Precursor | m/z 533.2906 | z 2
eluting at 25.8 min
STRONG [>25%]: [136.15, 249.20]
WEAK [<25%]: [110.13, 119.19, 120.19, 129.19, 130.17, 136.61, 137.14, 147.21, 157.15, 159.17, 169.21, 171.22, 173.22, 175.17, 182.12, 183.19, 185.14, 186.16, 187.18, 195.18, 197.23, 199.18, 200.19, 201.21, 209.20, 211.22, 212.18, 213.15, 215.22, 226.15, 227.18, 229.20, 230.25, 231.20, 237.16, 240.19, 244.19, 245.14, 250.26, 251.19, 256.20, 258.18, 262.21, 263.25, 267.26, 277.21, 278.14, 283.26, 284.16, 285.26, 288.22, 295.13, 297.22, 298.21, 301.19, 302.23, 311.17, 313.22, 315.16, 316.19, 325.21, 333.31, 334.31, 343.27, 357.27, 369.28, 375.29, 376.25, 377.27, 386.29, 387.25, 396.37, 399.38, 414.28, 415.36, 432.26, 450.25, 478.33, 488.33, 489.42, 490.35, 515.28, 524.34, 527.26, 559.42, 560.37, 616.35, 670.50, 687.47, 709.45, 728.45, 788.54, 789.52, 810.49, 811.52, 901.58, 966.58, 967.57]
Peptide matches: {"VGVTGYGVWK": "very strong, 99%"}
Elemental formula: C51H76N12O13; Calculated mass: 1064.5655 Da; Precursor error: +1.1 ppm; Share of listed intensity explained: 36%; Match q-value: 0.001; Source protein: Prohibitin-2 (551944, A0A7M7RB08); Residues: 23-32; Taxon: Apis mellifera; Neutral mass: 1064.567 Da; Order not fixed by the main ion series: G5-G7
Peak identities: 129.19: a2+ or y1-H2O+ | 136.15: imm(Y) | 147.21: y1+ | 157.15: b2+ | 159.17: imm(W) | 256.20: b3+ | 333.31: y2+ | 357.27: b4+ | 396.37: b5-H2O+ | 414.28: b5+ or y3-H2O+ | 432.26: y3+ | 559.42: b6-H2O+ | 560.37: b6-H2O+ isotope | 616.35: b7-H2O+ | 709.45: y6+ | 810.49: y7+ | 811.52: y7+ isotope | 901.58: b9-H2O+ | 966.58: y9+ | 967.57: y9+ isotope

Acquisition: The specimen is from Apis mellifera. The sample: material: hemocytes; extract: cell-surface tryptic shaving peptides. Enzyme used for proteolysis: trypsin. Precursors were fragmented using HCD; instrument: Orbitrap Exploris 240. Fragment m/z values are accurate only to about 0.5.